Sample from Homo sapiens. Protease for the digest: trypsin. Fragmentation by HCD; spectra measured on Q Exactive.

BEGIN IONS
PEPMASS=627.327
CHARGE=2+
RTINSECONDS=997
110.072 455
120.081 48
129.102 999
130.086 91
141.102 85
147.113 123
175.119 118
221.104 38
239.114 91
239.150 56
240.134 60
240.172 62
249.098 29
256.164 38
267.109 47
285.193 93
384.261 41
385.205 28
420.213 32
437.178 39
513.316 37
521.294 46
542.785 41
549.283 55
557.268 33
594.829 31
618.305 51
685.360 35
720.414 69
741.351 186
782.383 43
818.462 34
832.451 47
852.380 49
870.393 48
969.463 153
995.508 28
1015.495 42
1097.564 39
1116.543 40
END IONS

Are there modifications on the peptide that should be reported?
Yes. Modification(s): carbamidomethylation on the N-terminus.

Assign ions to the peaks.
{"129.102": "a1", "110.072": "immonium H", "741.351": "y7", "969.463": "y9", "147.113": "y1", "285.193": "b2", "130.086": "y1-NH3", "549.283": "y10^2+", "852.380": "y8-H2O", "870.393": "y8", "384.261": "b3", "437.178": "PSHD internal", "1097.564": "y10", "557.268": "y5", "420.213": "y4"}

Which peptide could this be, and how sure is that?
{"[Carbamidomethyl]-VKVEPSHDASK": "85%"}

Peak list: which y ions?
y1, y4, y5, y7, y8, y9 and y10.

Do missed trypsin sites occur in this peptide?
The sequence shows 1: after K2.